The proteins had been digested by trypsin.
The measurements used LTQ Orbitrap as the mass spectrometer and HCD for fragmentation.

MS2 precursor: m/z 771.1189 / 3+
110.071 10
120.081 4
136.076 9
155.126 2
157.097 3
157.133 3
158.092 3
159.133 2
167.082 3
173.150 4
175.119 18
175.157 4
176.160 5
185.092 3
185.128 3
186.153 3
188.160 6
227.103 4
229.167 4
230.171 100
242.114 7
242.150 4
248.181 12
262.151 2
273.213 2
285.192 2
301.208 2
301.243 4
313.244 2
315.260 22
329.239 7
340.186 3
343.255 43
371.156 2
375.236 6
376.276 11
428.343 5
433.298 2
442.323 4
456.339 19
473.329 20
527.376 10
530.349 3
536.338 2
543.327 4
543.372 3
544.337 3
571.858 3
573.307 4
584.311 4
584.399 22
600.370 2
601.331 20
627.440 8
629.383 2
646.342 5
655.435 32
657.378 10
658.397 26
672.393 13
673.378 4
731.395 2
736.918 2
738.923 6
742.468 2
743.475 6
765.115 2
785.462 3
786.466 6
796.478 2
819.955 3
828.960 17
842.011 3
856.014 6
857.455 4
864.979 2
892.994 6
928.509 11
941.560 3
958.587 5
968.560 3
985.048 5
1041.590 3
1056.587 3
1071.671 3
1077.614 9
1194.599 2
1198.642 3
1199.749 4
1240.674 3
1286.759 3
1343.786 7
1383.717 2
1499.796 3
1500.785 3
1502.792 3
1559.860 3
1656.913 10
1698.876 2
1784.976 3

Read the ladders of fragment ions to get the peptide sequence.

In neutral form, the 3+ precursor at m/z 771.1189 has a mass of 2310.335 Da.

Here is the y series, read from the C-terminus and starting from water plus a proton (19.018):
y1 175.119: +156.101 = R
y2 262.151: +87.032 = S
y3 375.236: +113.085 = L/I
y5 601.331: +226.095 = possibly E + P
y6 958.587: +357.256 = K(+229.16)
y7 1071.671: +113.084 = L/I
y ion 1286.759: +215.088 = possibly N + T, or Q + S
y ion 1343.786: +57.027 = G
y ion 1559.860: +216.074 = possibly C + L/I, or D + T, or E + S
y ion 1656.913: +97.053 = P
y ion 1784.976: +128.063 = possibly Q, or A + G
Interval from the last y ion to the full peptide (MH+): 526.37 = residues left unassigned

b ladder (N-terminus first), start = proton (1.007):
b1 343.255: +342.248 = L/I with the terminal +229.16
b2 456.339: +113.084 = L/I
b3 527.376: +71.037 = A
b4 584.399: +57.023 = G
b5 655.435: +71.036 = A
b ion 968.560: +313.125 = residues left unassigned
b ion 1240.674: +272.114 = residues left unassigned

These singly charged ions give only part of the sequence: (+229.16)-LLAGAP(216.074 Da)G(215.088 Da)LK(+229.16)(226.095 Da)LSR. L stands for leucine or isoleucine, which have the same mass.

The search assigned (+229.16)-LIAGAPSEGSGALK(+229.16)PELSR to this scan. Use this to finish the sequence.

Gap 216.074 -> SE (216.075)
Gap 215.088 -> SGA (215.091)
Gap 226.095 -> PE (226.095)
Calculated mass 2310.331 Da; observed 2310.335 Da.

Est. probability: 99%
Ions assigned: 175.119 = y1 +R; 262.151 = y2 +S; 375.236 = y3 +L; 601.331 = y5 +PE; 958.587 = y6 +K(+229.16); 1071.671 = y7 +L; 536.338 = y7^2; 571.858 = y8^2 +A; 600.370 = y9^2 +G; 1286.759 = y10 +S; 1343.786 = y11 +G; 672.393 = y11^2; 736.918 = y12^2 +E; 1559.860 = y13 +S; 1656.913 = y14 +P; 828.960 = y14^2; 1784.976 = y16 +GA; 892.994 = y16^2; 928.509 = y17^2 +A; 985.048 = y18^2 +I; 343.255 = b1 +(+229.16)-L; 456.339 = b2 +I; 527.376 = b3 +A; 584.399 = b4 +G; 655.435 = b5 +A; 968.560 = b8 +PSE; 1240.674 = b12; 856.014 = b14^2 +LK(+229.16); 158.092 = y1-NH3; 941.560 = y6-NH3; 819.955 = y14-H2O^2; 315.260 = a1; 428.343 = a2; 627.440 = a5; 765.115 = precursor-H2O^3; 157.097 = int. PS-CO; 157.133 = int. IA-CO; 167.082 = int. PS-H2O; 185.092 = int. PS; 185.128 = int. IA; 227.103 = int. PE; 242.150 = int. IAG; 340.186 = int. PEL; 371.156 = int. PSEG; 230.171 = whole tag